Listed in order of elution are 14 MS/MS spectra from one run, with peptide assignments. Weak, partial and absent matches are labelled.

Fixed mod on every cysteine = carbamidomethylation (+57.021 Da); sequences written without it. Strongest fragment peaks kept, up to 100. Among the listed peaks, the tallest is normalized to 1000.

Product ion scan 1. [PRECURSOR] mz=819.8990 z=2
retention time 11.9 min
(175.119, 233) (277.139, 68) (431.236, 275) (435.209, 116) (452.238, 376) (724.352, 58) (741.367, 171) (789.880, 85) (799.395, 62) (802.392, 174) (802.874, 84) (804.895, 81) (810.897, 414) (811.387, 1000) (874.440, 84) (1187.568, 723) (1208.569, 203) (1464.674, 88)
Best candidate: ASHRPSELSGGEQQR (probable)
What each peak is: {"175.119": "y1", "431.236": "y3", "874.440": "y8", "1187.568": "y11", "452.238": "b4", "1208.569": "b12", "1464.674": "b14", "435.209": "b4-17", "810.897": "precursor-18^2", "811.387": "precursor-17^2"}

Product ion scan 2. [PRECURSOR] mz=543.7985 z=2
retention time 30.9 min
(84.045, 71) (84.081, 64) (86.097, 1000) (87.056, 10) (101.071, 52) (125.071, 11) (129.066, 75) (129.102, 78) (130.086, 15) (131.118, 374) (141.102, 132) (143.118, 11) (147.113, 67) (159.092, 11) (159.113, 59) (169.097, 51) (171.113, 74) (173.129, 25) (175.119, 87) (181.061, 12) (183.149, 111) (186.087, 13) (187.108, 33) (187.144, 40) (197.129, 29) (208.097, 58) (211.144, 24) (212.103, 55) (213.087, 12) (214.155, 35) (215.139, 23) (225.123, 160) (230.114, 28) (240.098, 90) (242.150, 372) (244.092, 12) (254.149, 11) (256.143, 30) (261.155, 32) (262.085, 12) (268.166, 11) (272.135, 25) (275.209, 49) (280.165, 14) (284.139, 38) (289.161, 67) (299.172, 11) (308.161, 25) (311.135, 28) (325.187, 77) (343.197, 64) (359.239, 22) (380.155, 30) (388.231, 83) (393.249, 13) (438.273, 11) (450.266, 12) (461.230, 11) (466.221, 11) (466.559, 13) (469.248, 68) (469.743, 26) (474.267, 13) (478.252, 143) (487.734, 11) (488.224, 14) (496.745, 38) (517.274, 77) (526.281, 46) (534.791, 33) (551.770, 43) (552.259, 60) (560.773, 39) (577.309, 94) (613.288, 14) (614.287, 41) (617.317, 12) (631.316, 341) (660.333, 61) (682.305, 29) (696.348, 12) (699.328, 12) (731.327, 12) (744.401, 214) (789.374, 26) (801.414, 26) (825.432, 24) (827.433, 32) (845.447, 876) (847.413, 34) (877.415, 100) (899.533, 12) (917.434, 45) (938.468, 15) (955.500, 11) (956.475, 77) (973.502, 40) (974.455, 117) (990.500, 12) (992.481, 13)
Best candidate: LQTINEVNR (confident)
What each peak is: {"175.119": "y1", "289.161": "y2", "388.231": "y3", "517.274": "y4", "631.316": "y5", "744.401": "y6", "845.447": "y7", "973.502": "y8", "242.150": "b2", "343.197": "b3", "272.135": "y2-17", "614.287": "y5-17", "827.433": "y7-18", "955.500": "y8-18", "956.475": "y8-17", "478.252": "y8-18^2", "225.123": "b2-17", "325.187": "b3-18", "438.273": "b4-18", "214.155": "a2", "534.791": "precursor-18^2", "187.144": "internal TI-28", "197.129": "internal TI-18", "212.103": "internal QT-18", "215.139": "internal TI", "230.114": "internal QT", "244.092": "internal NE", "84.045": "E-18 immonium", "86.097": "L/I immonium", "87.056": "N immonium", "101.071": "Q immonium"}
Probably co-isolated: IGAGEDADAIR, 2+, precursor 544.27. Ions: b2 171.113, b4 299.172, y3 359.239, y4 474.267, y6 660.333, y7 789.374, y9 917.434, y10 974.455

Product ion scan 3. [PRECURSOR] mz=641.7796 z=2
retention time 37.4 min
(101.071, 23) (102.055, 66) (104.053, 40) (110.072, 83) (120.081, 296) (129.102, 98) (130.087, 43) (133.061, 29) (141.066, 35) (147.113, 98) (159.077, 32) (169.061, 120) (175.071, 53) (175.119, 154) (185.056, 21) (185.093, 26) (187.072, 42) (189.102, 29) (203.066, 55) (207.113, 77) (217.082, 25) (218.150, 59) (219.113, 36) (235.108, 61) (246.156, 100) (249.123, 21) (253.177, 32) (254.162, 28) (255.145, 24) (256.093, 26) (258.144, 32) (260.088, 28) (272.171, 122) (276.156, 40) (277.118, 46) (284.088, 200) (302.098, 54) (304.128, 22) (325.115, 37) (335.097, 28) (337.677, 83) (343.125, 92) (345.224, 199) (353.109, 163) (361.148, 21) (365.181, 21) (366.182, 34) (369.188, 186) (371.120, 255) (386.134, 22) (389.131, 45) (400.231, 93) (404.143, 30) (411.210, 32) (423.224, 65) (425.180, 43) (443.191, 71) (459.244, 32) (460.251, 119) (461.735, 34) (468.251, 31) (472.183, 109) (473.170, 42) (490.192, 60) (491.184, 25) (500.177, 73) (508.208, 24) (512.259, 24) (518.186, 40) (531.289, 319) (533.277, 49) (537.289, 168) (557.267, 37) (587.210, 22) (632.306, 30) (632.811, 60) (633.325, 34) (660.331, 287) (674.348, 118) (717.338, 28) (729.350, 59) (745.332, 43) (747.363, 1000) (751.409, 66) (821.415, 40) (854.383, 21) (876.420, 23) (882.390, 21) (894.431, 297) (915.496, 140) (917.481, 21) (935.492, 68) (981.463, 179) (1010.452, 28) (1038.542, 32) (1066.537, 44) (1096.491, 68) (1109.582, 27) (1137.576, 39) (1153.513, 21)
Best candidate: EGDSFSEADVAR (confident)
What each peak is: {"175.119": "y1", "246.156": "y2", "345.224": "y3", "460.251": "y4", "531.289": "y5", "660.331": "y6", "747.363": "y7", "894.431": "y8", "981.463": "y9", "1096.491": "y10", "1153.513": "y11", "187.072": "b2", "302.098": "b3", "389.131": "b4", "729.350": "y7-18", "365.181": "y7-18^2", "876.420": "y8-18", "169.061": "b2-18", "284.088": "b3-18", "371.120": "b4-18", "518.186": "b5-18", "102.055": "a1", "159.077": "a2", "175.071": "internal DS-28", "185.056": "internal DS-18", "203.066": "internal DS", "207.113": "internal SF-28", "217.082": "internal SE", "235.108": "internal SF", "260.088": "internal GDS", "120.081": "F immonium"}
Probably co-isolated: RPDPLTAPSMAK, 2+, precursor 642.34. Ions: y1 147.113, y2 218.150, b2 254.162, b3 369.188, y5 533.277, b7 751.409, y9 915.496, b9 935.492, b10 1066.537, b11 1137.576

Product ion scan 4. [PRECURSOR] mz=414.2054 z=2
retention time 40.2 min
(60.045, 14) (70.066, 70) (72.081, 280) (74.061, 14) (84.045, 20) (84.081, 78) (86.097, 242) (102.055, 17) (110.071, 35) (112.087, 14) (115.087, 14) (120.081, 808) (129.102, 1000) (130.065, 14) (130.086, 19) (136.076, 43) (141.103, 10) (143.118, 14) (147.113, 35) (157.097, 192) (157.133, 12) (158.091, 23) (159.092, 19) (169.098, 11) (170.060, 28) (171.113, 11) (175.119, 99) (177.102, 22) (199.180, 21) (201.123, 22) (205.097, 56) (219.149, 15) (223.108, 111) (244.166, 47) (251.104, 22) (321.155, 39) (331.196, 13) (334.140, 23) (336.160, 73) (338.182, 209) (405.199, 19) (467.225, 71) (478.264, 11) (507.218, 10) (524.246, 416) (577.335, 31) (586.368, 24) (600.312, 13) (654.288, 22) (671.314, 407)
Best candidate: GVFGEYR (confident)
What each peak is: {"175.119": "y1", "338.182": "y2", "467.225": "y3", "524.246": "y4", "671.314": "y5", "336.160": "y5^2", "157.097": "b2", "158.091": "y1-17", "321.155": "y2-17", "507.218": "y4-17", "654.288": "y5-17", "129.102": "a2", "405.199": "precursor-18^2", "177.102": "internal FG-28", "205.097": "internal FG", "334.140": "internal FGE", "72.081": "V immonium", "84.045": "E-18 immonium", "102.055": "E immonium", "112.087": "R-17 immonium", "120.081": "F immonium", "136.076": "Y immonium"}

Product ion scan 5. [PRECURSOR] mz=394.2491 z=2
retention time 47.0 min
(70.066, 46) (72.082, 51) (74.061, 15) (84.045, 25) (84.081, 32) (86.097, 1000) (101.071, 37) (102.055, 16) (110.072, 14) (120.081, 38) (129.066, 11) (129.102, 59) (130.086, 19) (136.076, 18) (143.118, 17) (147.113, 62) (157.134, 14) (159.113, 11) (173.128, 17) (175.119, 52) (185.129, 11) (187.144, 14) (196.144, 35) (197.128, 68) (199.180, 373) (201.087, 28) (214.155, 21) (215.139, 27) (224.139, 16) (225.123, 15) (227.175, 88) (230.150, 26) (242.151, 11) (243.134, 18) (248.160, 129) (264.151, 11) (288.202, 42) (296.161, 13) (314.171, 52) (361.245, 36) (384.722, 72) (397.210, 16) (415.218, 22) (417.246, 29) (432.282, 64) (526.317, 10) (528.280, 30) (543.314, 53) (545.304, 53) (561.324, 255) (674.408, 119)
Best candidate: LIEATLK (possible) or LLEATIK (possible) or LIEALTK (unlikely)
What each peak is (best match): {"147.113": "y1", "361.245": "y3", "432.282": "y4", "561.324": "y5", "674.408": "y6", "227.175": "b2", "129.102": "y1-18", "130.086": "y1-17", "543.314": "y5-18", "199.180": "a2", "187.144": "internal TL-28", "197.128": "internal TL-18", "201.087": "internal EA", "215.139": "internal TL", "225.123": "internal IE-18", "243.134": "internal IE", "296.161": "internal IEA-18", "314.171": "internal IEA", "415.218": "internal IEAT", "74.061": "T immonium", "84.045": "E-18 immonium", "84.081": "K-17 immonium", "86.097": "L/I immonium", "102.055": "E immonium"}

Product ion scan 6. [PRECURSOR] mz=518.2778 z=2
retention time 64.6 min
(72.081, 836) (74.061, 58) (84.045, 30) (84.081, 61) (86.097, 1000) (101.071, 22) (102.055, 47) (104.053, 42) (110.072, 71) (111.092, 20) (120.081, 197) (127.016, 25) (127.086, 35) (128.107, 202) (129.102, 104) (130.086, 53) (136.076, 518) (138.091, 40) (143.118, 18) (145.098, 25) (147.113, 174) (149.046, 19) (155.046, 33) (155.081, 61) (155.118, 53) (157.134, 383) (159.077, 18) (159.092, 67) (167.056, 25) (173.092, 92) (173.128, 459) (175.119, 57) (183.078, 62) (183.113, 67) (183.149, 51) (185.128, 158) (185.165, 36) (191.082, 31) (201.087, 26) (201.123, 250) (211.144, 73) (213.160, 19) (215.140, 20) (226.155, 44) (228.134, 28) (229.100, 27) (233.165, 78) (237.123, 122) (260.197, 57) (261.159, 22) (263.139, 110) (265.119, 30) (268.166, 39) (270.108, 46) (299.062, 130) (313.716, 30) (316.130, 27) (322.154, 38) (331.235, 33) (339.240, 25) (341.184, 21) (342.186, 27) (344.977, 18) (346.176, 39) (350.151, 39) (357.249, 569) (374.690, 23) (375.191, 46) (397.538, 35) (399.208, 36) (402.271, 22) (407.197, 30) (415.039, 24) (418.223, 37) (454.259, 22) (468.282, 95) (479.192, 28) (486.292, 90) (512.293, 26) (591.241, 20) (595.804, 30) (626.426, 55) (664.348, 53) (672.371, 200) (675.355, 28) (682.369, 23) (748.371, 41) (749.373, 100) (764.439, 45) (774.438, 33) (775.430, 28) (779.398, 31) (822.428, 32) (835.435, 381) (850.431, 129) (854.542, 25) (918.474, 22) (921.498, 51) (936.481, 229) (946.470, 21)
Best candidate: VTYWEPLK (confident)
What each peak is: {"147.113": "y1", "260.197": "y2", "357.249": "y3", "486.292": "y4", "672.371": "y5", "835.435": "y6", "418.223": "y6^2", "936.481": "y7", "201.123": "b2", "129.102": "y1-18", "130.086": "y1-17", "339.240": "y3-18", "468.282": "y4-18", "918.474": "y7-18", "183.113": "b2-18", "346.176": "b3-18", "173.128": "a2", "183.149": "internal PL-28", "211.144": "internal PL", "237.123": "internal TY-28", "265.119": "internal TY", "316.130": "internal WE", "322.154": "internal YW-28", "350.151": "internal YW", "479.192": "internal YWE", "72.081": "V immonium", "74.061": "T immonium", "84.045": "E-18 immonium", "84.081": "K-17 immonium", "86.097": "L/I immonium", "102.055": "E immonium", "136.076": "Y immonium", "159.092": "W immonium"}

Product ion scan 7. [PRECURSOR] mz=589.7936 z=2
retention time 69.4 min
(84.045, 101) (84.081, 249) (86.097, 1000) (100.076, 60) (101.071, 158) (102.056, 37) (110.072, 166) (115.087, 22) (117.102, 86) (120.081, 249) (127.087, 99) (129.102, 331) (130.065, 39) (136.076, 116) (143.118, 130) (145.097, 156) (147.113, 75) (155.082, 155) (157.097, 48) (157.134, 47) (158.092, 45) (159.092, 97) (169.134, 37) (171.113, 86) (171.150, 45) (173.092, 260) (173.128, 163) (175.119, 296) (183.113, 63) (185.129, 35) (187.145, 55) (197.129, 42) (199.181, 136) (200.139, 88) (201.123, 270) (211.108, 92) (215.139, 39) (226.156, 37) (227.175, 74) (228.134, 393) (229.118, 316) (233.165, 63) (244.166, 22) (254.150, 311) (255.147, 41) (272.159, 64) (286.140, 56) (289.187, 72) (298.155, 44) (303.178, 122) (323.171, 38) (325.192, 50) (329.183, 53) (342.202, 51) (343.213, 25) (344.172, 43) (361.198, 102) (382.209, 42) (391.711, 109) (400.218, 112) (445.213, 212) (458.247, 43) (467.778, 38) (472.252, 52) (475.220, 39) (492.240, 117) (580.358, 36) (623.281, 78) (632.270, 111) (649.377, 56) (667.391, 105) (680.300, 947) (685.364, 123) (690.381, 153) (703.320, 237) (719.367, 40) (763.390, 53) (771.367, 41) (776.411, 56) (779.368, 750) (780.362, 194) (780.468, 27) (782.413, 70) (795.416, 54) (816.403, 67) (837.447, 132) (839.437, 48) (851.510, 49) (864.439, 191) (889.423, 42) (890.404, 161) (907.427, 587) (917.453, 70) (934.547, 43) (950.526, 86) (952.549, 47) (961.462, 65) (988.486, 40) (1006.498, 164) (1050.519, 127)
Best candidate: ATVQVGMMWR (confident)
What each peak is: {"175.119": "y1", "361.198": "y2", "492.240": "y3", "623.281": "y4", "680.300": "y5", "779.368": "y6", "907.427": "y7", "1006.498": "y8", "173.092": "b2", "272.159": "b3", "400.218": "b4", "158.092": "y1-17", "344.172": "y2-17", "890.404": "y7-17", "155.082": "b2-18", "254.150": "b3-18", "382.209": "b4-18", "145.097": "a2", "244.166": "a3", "329.183": "internal TVQ", "84.045": "Q-17 immonium", "101.071": "Q immonium", "159.092": "W immonium"}
Probably co-isolated: RPVVQSLATLACEAPR, 3+, precursor 589.99. Ions: y4 472.252, b5 580.358, b6 667.391, y6 703.320, b7 780.468, y7 816.403, b8 851.510, y8 917.453, y9 988.486

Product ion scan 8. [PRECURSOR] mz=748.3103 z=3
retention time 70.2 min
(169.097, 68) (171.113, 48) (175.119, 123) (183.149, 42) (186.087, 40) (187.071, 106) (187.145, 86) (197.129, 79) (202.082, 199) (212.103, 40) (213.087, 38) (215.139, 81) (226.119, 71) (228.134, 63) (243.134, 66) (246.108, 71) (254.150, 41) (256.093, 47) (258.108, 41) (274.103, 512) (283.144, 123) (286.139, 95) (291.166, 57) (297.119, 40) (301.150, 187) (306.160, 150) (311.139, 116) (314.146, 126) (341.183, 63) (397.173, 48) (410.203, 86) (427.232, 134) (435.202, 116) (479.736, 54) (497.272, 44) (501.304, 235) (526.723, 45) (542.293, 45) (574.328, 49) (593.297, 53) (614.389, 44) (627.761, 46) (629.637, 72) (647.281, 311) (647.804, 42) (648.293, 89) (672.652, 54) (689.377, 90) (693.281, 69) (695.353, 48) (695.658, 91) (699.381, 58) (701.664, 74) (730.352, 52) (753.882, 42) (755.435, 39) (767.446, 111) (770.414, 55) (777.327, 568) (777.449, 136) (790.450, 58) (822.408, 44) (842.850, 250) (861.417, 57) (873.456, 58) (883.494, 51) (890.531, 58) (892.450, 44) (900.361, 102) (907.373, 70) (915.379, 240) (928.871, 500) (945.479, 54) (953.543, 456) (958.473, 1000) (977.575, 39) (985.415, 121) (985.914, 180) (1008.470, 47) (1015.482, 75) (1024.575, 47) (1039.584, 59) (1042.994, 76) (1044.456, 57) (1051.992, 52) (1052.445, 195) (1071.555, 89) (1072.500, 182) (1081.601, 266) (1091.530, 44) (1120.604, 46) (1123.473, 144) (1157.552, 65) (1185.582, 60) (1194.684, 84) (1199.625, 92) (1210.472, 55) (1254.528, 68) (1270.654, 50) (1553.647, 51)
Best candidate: SGELGDMPAMMAHHMPDEMR (confident)
What each peak is: {"175.119": "y1", "306.160": "y2", "435.202": "y3", "647.281": "y5", "915.379": "y7", "1052.445": "y8", "526.723": "y8^2", "1123.473": "y9", "1254.528": "y10", "627.761": "y10^2", "693.281": "y11^2", "1553.647": "y13", "777.327": "y13^2", "842.850": "y14^2", "900.361": "y15^2", "928.871": "y16^2", "985.415": "y17^2", "274.103": "b3", "256.093": "b3-18", "246.108": "a3", "286.139": "internal LGD", "985.914": "y17^2+i"}

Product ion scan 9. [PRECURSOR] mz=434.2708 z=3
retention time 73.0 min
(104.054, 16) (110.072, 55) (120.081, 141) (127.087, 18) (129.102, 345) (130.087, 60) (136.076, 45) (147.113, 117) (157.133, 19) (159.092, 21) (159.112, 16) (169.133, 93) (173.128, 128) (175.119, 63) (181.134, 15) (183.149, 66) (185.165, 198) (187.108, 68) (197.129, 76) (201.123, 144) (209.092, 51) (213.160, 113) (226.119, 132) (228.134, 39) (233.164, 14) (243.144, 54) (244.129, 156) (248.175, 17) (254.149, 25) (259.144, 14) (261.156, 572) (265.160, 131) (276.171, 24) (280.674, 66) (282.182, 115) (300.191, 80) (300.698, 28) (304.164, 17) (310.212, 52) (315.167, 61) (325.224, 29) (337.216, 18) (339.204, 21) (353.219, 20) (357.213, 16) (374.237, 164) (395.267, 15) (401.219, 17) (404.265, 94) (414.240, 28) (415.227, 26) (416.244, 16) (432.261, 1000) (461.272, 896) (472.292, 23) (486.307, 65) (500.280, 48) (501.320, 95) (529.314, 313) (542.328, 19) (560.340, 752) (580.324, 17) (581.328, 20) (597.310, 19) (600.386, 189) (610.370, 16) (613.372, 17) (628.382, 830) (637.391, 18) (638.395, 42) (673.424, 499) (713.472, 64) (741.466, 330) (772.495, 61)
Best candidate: KFGVPVLVSINK (confident)
What each peak is: {"147.113": "y1", "261.156": "y2", "374.237": "y3", "461.272": "y4", "560.340": "y5", "280.674": "y5^2", "673.424": "y6", "337.216": "y6^2", "772.495": "y7", "276.171": "b2", "432.261": "b4", "529.314": "b5", "265.160": "b5^2", "628.382": "b6", "741.466": "b7", "129.102": "y1-18", "130.087": "y1-17", "243.144": "y2-18", "244.129": "y2-17", "357.213": "y3-17", "542.328": "y5-18", "259.144": "b2-17", "610.370": "b6-18", "248.175": "a2", "404.265": "a4", "501.320": "a5", "600.386": "a6", "713.472": "a7", "159.112": "internal VS-28", "169.133": "internal VP-28", "173.128": "internal SI-28", "185.165": "internal VL-28", "187.108": "internal VS", "197.129": "internal VP", "201.123": "internal SI", "213.160": "internal VL", "228.134": "internal IN", "254.149": "internal GVP", "282.182": "internal LVS-18", "300.191": "internal LVS", "304.164": "internal FGV", "310.212": "internal PVL", "315.167": "internal SIN", "353.219": "internal GVPV", "401.219": "internal FGVP", "120.081": "F immonium"}

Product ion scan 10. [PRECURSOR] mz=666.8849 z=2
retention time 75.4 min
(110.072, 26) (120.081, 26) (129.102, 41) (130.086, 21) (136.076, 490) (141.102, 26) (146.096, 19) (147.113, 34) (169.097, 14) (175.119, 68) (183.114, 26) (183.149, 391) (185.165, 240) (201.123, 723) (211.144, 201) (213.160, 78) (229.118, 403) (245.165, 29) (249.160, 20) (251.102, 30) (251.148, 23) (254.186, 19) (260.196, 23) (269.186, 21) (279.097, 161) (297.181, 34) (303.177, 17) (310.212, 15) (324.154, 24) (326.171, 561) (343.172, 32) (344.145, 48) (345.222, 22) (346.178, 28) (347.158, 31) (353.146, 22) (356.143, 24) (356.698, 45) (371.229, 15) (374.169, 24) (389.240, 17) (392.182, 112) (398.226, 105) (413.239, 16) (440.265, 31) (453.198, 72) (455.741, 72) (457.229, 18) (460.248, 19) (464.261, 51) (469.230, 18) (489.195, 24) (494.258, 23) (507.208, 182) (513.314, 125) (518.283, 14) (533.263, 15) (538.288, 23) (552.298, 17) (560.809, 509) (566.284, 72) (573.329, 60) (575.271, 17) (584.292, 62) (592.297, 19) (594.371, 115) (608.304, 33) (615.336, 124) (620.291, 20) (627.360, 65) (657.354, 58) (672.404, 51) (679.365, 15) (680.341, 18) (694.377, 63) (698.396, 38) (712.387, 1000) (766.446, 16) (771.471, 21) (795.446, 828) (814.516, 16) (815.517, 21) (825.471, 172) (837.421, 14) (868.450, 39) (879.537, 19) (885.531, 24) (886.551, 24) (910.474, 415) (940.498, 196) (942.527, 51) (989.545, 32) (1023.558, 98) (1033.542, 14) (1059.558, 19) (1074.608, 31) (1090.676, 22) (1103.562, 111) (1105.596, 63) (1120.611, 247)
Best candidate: VIPLDPANPLGAR (confident)
What each peak is: {"175.119": "y1", "303.177": "y3", "513.314": "y5", "627.360": "y6", "698.396": "y7", "795.446": "y8", "398.226": "y8^2", "910.474": "y9", "455.741": "y9^2", "1023.558": "y10", "1120.611": "y11", "560.809": "y11^2", "213.160": "b2", "310.212": "b3", "552.298": "y11-17^2", "185.165": "a2", "326.171": "internal PLD", "494.258": "internal PLDPA", "608.304": "internal PLDPAN"}
Probably co-isolated: DLYDLPPEELK, 2+, precursor 666.34. Ions: y1 147.113, b2 229.118, y2 260.196, y3 389.240, b3 392.182, b4 507.208, y4 518.283, y5 615.336, b5 620.291, y6 712.387, y7 825.471, y8 940.498, y9 1103.562

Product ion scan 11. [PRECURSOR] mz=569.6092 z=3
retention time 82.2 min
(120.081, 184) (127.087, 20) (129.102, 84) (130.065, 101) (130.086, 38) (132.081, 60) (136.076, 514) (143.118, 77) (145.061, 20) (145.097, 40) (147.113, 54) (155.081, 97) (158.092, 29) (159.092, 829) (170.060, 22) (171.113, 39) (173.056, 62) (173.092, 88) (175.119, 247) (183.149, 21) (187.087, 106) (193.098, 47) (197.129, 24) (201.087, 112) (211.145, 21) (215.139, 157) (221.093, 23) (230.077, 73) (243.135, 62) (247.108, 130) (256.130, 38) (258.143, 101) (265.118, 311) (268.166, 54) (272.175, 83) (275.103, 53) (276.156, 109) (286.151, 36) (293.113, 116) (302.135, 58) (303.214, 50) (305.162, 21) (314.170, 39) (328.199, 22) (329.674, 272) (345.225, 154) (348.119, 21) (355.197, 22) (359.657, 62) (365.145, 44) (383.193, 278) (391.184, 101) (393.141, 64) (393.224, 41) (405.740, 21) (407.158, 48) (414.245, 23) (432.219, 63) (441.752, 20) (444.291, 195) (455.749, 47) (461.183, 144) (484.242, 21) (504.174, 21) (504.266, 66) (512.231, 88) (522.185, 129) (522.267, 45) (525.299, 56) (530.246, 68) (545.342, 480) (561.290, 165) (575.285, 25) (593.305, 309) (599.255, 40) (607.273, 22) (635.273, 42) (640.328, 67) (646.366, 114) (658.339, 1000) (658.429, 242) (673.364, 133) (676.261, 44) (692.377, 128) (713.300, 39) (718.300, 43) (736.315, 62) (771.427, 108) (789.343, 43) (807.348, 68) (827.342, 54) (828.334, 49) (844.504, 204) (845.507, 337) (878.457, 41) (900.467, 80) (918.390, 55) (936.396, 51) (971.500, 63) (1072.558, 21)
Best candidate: DGGYEITAELPGLDEK (confident)
What each peak is: {"147.113": "y1", "276.156": "y2", "391.184": "y3", "504.266": "y4", "561.290": "y5", "658.339": "y6", "329.674": "y6^2", "771.427": "y7", "900.467": "y8", "971.500": "y9", "1072.558": "y10", "173.056": "b2", "230.077": "b3", "393.141": "b4", "522.185": "b5", "635.273": "b6", "736.315": "b7", "807.348": "b8", "936.396": "b9", "129.102": "y1-18", "130.086": "y1-17", "258.143": "y2-18", "187.087": "y3-18^2", "640.328": "y6-18", "504.174": "b5-18", "718.300": "b7-18", "789.343": "b8-18", "918.390": "b9-18", "145.061": "a2", "365.145": "a4", "607.273": "a6", "268.166": "internal LPG", "302.135": "internal TAE", "314.170": "internal AEL", "383.193": "internal PGLD", "407.158": "internal GGYE", "136.076": "Y immonium"}

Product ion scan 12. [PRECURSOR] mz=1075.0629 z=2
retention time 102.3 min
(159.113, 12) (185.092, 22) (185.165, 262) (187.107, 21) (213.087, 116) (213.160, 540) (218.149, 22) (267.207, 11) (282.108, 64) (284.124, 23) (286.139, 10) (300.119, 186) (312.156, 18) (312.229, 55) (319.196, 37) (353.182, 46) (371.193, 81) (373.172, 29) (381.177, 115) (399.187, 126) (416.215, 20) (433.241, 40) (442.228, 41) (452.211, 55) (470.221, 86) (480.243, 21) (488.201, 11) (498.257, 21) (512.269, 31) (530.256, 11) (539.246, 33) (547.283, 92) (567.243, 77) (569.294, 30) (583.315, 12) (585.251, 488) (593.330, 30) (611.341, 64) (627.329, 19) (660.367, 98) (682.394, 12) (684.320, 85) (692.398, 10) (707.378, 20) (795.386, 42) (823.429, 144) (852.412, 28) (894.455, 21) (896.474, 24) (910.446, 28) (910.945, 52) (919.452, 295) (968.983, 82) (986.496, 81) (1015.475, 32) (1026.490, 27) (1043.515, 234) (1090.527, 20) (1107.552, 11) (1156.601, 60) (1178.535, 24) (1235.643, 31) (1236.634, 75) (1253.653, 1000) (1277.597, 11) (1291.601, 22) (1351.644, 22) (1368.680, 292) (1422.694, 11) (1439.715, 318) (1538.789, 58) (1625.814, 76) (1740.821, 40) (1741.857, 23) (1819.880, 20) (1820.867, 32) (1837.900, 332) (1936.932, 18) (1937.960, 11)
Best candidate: IVVPDSVADPLGYYLNNTAK (confident)
What each peak is: {"218.149": "y2", "319.196": "y3", "433.241": "y4", "547.283": "y5", "660.367": "y6", "823.429": "y7", "986.496": "y8", "1043.515": "y9", "1156.601": "y10", "1253.653": "y11", "627.329": "y11^2", "1368.680": "y12", "1439.715": "y13", "1538.789": "y14", "1625.814": "y15", "1837.900": "y17", "919.452": "y17^2", "968.983": "y18^2", "213.160": "b2", "312.229": "b3", "611.341": "b6", "896.474": "b9", "416.215": "y4-17", "530.256": "y5-17", "1026.490": "y9-17", "1235.643": "y11-18", "1236.634": "y11-17", "1351.644": "y12-17", "1422.694": "y13-17", "1819.880": "y17-18", "1820.867": "y17-17", "910.446": "y17-18^2", "910.945": "y17-17^2", "593.330": "b6-18", "692.398": "b7-18", "185.165": "a2", "159.113": "internal SV-28", "185.092": "internal PD-28", "187.107": "internal SV", "213.087": "internal PD", "282.108": "internal PDS-18", "284.124": "internal ADP", "286.139": "internal VAD", "300.119": "internal PDS", "312.156": "internal VPD", "373.172": "internal DSVA", "399.187": "internal VPDS", "470.221": "internal PDSVA", "585.251": "internal PDSVAD", "707.378": "internal PLGYYL"}

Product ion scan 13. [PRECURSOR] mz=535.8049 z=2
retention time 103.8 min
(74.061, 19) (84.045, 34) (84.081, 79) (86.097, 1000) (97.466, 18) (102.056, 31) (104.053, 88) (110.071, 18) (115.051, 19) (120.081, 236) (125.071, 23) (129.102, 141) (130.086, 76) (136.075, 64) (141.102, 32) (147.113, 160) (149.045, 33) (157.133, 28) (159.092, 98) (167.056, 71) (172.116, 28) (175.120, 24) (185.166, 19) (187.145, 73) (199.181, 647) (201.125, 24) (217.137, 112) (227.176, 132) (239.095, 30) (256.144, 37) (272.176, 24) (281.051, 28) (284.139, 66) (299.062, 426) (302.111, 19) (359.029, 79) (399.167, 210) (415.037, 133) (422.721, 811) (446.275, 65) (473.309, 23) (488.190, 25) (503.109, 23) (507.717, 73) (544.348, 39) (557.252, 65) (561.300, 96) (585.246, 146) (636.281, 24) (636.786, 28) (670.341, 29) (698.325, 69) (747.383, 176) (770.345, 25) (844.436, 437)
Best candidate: LIPWDWIK (probable)
What each peak is: {"147.113": "y1", "446.275": "y3", "561.300": "y4", "747.383": "y5", "844.436": "y6", "422.721": "y6^2", "227.176": "b2", "129.102": "y1-18", "130.086": "y1-17", "199.181": "a2", "256.144": "internal PW-28", "284.139": "internal PW", "399.167": "internal PWD", "488.190": "internal WDW", "585.246": "internal PWDW", "84.081": "K-17 immonium", "86.097": "L/I immonium", "159.092": "W immonium"}

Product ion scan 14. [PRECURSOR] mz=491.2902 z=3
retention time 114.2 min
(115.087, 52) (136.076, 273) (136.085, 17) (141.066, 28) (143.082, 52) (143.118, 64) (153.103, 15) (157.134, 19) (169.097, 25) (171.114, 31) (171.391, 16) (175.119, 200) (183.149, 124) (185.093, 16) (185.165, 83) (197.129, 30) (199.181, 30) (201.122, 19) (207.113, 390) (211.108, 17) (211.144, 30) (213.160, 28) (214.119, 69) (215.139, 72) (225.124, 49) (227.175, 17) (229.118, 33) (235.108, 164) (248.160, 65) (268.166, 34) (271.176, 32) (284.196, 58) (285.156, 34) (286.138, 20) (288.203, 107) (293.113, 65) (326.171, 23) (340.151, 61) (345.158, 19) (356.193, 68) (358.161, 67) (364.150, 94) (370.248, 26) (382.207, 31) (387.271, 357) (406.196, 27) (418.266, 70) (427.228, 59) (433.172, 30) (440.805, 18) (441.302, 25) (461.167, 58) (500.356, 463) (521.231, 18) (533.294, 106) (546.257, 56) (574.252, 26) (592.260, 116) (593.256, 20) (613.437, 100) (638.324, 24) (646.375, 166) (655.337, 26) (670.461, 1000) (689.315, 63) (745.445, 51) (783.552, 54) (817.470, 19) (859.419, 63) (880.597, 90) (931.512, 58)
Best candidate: AYELDPIGLIVLR (confident)
What each peak is: {"175.119": "y1", "288.203": "y2", "387.271": "y3", "500.356": "y4", "613.437": "y5", "670.461": "y6", "783.552": "y7", "880.597": "y8", "440.805": "y8^2", "235.108": "b2", "364.150": "b3", "592.260": "b5", "689.315": "b6", "859.419": "b8", "271.176": "y2-17", "370.248": "y3-17", "574.252": "b5-18", "207.113": "a2", "143.118": "internal IG-28", "171.114": "internal IG", "183.149": "internal PI-28", "185.165": "internal IV-28", "199.181": "internal LI-28", "201.122": "internal LD-28", "211.144": "internal PI", "213.160": "internal IV", "227.175": "internal LI", "229.118": "internal LD", "268.166": "internal PIG", "284.196": "internal IGL", "293.113": "internal YE", "326.171": "internal LDP", "340.151": "internal ELD-18", "358.161": "internal ELD", "406.196": "internal YEL", "136.076": "Y immonium"}

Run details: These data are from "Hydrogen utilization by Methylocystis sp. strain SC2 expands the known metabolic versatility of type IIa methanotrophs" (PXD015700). The sample originates from Methylocystis hydrogenophila. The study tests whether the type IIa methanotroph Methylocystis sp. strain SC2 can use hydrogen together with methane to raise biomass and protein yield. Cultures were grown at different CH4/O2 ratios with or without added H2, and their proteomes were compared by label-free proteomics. Recorded for this sample: strain: SC2; material: cells. Protease used: trypsin. The mass spectrometer used for acquisition was Q Exactive.